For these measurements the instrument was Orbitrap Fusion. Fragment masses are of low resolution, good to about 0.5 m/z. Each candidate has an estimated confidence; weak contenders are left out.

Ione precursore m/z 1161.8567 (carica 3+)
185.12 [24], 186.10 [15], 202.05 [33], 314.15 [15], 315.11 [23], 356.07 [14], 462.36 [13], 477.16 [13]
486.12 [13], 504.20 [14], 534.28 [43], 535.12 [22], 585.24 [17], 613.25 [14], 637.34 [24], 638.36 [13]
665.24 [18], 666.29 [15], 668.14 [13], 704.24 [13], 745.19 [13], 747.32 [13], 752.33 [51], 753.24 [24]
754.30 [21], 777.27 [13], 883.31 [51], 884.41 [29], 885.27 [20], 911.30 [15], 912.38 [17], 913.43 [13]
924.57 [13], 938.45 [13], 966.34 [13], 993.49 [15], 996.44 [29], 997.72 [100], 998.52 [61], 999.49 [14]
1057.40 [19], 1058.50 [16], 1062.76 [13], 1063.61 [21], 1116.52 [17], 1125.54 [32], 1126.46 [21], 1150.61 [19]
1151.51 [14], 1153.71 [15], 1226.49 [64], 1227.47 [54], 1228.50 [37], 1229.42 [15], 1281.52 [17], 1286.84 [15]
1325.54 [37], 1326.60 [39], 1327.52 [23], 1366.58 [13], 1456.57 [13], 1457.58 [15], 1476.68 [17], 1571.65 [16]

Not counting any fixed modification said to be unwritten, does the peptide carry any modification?
Yes, this peptide carries a heavy SILAC label on R31.

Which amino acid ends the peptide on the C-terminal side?
R = arginine.

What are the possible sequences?
1) SNLFEDATSALVTGQSYENMVTEIMSMGYER(+10): secure, 99%

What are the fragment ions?
* 185.12 = y1
* 202.05 = b2
* 314.15 = y2
* 315.11 = b3
* 462.36 = b4
* 477.16 = y3
* 534.28 = y4
* 665.24 = y5
* 752.33 = y6
* 753.24 = y6 M+1
* 777.27 = b7
* 883.31 = y7
* 884.41 = y7 M+1
* 996.44 = y8
* 1125.54 = y9
* 1126.46 = y9 M+1
* 1226.49 = y10
* 1227.47 = y10 M+1
* 1325.54 = y11
* 1326.60 = y11 M+1
* 1366.58 = b25^2+
* 1456.57 = y12